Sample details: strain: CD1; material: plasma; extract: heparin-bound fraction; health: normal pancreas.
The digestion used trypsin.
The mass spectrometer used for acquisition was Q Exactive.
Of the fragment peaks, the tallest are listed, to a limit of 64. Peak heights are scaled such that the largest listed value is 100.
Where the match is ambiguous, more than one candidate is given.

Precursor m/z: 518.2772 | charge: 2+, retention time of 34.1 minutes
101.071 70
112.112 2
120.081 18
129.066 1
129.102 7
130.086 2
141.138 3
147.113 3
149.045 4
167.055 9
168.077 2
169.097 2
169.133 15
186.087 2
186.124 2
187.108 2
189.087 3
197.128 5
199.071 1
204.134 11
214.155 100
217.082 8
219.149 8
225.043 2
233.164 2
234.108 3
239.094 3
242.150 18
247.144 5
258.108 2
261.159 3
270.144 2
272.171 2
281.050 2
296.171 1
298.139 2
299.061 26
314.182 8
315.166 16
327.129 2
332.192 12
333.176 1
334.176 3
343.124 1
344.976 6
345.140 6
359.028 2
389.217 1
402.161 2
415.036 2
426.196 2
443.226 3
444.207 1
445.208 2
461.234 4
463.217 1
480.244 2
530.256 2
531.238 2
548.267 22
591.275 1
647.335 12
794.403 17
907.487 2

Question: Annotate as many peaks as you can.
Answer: y1 +K 147.113 | y2 +G 204.134 | y3 +Q 332.192 | y4 +E 461.234 | y5 +S 548.267 | y6 +V 647.335 | y7 +F 794.403 | y8 +L 907.487 | b1 +(cam)-A 129.066 | b2 +L 242.150 | b3 +F 389.217 | y1-H2O 129.102 | y1-NH3 130.086 | y2-H2O 186.124 | y2-NH3 187.108 | y3-H2O 314.182 | y3-NH3 315.166 | y4-H2O 443.226 | y4-NH3 444.207 | y5-H2O 530.256 | y5-NH3 531.238 | a1 101.071 | a2 214.155 | int. QG 186.087 | int. SE-CO 189.087 | int. SE-H2O 199.071 | int. SE 217.082 | int. FV-CO 219.149 | int. LF-CO 233.164 | int. FV 247.144 | int. EQ 258.108 | int. LF 261.159 | int. SEQ-H2O 327.129 | int. FVS 334.176 | int. SEQ 345.140 | int. SEQG 402.161 | int. FVSE 463.217 | imm F 120.081

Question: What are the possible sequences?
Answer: (cam)-ALFVSEQGK
Confidence: 90%

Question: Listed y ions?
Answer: y1, y2, y3, y4, y5, y6, y7 and y8.